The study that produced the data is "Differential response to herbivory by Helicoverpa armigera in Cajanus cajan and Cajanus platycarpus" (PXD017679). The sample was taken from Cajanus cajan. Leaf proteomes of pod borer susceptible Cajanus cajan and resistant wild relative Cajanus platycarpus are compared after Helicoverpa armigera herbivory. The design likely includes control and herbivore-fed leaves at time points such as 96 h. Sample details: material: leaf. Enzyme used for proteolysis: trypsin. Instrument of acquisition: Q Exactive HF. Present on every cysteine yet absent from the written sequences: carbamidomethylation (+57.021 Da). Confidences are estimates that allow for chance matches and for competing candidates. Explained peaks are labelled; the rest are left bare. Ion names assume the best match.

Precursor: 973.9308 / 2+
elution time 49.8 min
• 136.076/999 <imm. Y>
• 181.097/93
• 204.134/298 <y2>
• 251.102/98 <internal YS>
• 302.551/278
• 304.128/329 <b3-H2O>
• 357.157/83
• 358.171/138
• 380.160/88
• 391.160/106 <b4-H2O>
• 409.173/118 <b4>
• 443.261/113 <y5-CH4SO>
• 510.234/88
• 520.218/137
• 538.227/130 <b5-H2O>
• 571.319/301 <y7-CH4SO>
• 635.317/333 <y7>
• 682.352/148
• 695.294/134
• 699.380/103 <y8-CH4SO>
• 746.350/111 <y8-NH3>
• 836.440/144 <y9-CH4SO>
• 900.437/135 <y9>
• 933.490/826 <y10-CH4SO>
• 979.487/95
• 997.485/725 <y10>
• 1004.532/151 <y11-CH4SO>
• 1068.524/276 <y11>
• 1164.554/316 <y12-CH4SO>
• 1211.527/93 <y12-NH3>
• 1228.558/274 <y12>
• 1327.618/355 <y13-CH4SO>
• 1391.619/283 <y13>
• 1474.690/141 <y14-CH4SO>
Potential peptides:
#1 GTYSFYCAPHQGAGM[Oxidation]VGK: high
Modified residues: oxidation on M15; Molecular formula: C85H123N23O26S2; Theoretical neutral mass: 1945.8451 Da; Precursor mass error: +1.0 ppm; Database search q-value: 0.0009; Organism: Cajanus cajan